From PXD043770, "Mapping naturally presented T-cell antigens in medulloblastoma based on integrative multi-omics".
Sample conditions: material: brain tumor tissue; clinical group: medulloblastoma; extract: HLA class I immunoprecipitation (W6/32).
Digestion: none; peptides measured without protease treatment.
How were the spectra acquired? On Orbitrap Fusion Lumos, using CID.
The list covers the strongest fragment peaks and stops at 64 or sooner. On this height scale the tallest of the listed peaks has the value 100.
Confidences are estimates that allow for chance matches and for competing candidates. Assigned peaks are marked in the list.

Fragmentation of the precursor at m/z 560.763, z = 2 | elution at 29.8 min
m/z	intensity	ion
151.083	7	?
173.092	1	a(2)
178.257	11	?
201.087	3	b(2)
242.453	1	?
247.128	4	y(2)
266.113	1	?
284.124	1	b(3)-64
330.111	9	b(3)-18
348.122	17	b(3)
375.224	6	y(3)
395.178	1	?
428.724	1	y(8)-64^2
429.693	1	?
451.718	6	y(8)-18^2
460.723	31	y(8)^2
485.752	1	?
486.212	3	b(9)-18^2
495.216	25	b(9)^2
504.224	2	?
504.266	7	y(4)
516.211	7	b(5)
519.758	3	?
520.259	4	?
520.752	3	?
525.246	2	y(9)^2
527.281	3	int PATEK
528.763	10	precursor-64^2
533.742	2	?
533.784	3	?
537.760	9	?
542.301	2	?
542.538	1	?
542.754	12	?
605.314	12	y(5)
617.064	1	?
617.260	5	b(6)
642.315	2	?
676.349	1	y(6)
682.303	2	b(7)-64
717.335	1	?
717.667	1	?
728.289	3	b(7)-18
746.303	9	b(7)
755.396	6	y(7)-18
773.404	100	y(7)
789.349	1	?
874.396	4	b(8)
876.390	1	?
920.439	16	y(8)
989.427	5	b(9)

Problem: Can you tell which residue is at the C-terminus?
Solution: Leucine or isoleucine (L/I)

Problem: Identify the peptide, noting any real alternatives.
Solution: AEM[Oxidation]PATEKDL (near certain, 99%)